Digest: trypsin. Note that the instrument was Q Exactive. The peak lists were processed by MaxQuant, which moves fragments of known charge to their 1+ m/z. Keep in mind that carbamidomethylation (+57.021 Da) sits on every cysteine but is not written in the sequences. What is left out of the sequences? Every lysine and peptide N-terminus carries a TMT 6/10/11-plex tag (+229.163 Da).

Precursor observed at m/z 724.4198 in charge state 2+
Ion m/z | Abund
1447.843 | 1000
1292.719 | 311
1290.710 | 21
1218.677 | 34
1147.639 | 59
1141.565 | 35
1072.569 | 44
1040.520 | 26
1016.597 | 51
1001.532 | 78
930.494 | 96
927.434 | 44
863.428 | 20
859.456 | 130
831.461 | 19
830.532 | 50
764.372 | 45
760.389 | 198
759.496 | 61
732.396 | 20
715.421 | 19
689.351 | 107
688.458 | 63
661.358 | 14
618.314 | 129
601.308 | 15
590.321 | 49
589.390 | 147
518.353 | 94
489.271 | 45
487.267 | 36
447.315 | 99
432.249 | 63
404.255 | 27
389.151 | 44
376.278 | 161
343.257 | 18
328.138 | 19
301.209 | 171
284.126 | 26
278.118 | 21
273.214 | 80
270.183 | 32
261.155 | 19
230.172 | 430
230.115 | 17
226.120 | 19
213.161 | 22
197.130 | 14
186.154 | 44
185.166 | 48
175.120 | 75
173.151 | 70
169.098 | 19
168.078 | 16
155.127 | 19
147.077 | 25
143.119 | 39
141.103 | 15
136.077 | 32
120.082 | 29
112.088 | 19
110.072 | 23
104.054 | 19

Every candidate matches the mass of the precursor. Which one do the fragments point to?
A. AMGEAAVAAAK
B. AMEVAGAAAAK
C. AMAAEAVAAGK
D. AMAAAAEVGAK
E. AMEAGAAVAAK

A (AMGEAAVAAAK). Compare the matched b and y ions: 19 for A, 12 for B, 6 for C, 8 for D and 14 for E.

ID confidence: firm
What each peak is:
376.28 y1
447.32 y2
518.35 y3
589.39 y4
688.46 y5
759.50 y6
830.53 y7
1016.60 y9
1147.64 y10
301.21 b1
432.25 b2
489.27 b3
618.31 b4
689.35 b5
760.39 b6
859.46 b7
930.49 b8
1001.53 b9
1072.57 b10
273.21 a1
404.26 a2
590.32 a4
661.36 a5
732.40 a6
831.46 a7
715.42 p-H2O²⁺
1447.84 p
389.15 int(MGEA)
104.05 imm M
230.17 tag ion